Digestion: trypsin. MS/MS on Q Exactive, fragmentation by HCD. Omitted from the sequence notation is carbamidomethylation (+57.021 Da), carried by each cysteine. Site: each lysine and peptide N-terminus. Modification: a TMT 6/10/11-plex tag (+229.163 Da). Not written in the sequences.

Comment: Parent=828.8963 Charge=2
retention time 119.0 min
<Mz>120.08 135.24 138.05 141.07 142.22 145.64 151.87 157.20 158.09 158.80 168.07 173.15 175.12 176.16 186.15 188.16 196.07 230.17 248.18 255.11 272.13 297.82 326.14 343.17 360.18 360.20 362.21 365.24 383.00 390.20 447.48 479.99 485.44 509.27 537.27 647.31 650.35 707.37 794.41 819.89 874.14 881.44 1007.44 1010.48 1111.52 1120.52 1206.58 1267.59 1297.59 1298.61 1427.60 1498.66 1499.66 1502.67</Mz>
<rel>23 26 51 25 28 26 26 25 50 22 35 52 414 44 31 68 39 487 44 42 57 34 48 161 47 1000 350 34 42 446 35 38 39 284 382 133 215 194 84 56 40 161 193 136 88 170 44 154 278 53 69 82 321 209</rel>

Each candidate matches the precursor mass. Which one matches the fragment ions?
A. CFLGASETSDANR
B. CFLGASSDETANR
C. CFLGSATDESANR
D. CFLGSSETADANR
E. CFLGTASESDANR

CFLGSSETADANR, option D.

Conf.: 0.99
Explained peaks: {"360.20": "y3", "230.17": "intact tag", "390.20": "b1", "175.12": "y1", "537.27": "b2", "362.21": "a1", "509.27": "a2", "1297.59": "b10", "650.35": "b3", "707.37": "b4", "1007.44": "y10", "1120.52": "y11", "343.17": "y3-NH3", "881.44": "b6", "1267.59": "y12", "1010.48": "b7", "647.31": "y6", "1111.52": "b8", "794.41": "b5", "272.13": "y2-NH3", "819.89": "prec-H2O^2", "158.09": "y1-NH3", "120.08": "imm F"}